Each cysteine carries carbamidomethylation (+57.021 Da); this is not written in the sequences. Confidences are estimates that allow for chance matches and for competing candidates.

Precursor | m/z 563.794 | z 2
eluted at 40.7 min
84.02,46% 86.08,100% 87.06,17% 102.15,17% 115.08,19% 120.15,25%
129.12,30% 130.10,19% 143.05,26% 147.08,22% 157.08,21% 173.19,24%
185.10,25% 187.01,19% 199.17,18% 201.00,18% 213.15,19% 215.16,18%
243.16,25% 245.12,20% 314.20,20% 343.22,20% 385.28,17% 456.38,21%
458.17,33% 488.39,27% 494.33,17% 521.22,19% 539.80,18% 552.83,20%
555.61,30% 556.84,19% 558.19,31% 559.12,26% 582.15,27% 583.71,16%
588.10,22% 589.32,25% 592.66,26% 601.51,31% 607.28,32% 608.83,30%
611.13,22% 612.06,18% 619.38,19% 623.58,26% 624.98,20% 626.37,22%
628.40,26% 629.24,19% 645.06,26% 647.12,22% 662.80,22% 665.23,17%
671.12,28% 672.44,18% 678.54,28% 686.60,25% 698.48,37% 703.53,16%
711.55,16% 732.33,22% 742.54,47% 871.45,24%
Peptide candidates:
#1 AALEAIYM[Oxidation]TK [secure, 99%]
PTMs: oxidation on M8
Calculated mass: 1125.5740 Da
Explained intensity: 27%
Cleavages seen: 7 of 9
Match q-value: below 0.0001
Species: Toxoplasma gondii
Neutral mass: 1125.573 Da
Fragment ions:
86.08	L/I immonium
115.08	a2
129.12	y1-H2O
143.05	b2
147.08	y1
385.28	b4
456.38	b5
555.61	p-NH3++
558.19	y4
671.12	y5
732.33	b7
742.54	y6
871.45	y7

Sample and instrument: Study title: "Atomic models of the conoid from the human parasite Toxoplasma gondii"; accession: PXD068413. The sample under study is from Toxoplasma gondii. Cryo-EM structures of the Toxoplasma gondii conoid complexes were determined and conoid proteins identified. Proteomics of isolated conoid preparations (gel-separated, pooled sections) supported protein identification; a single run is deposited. Protein cleavage by trypsin. The instrument in this experiment was Orbitrap Eclipse. Fragment masses are of low resolution, good to about 0.5 m/z.